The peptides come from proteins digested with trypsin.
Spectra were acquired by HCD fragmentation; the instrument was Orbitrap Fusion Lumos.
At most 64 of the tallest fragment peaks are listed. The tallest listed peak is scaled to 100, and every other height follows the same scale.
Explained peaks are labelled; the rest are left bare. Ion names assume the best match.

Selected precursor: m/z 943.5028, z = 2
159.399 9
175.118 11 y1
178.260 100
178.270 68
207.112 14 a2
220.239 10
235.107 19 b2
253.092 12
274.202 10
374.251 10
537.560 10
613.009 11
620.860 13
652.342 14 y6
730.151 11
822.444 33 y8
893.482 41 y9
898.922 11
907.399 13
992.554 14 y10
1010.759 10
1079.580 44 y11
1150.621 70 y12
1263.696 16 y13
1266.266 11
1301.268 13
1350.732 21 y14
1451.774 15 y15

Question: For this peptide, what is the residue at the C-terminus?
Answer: R, that is, arginine.

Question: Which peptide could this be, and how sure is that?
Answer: AYVTTSIASVAGLTAAAYR
Estimated confidence: 99%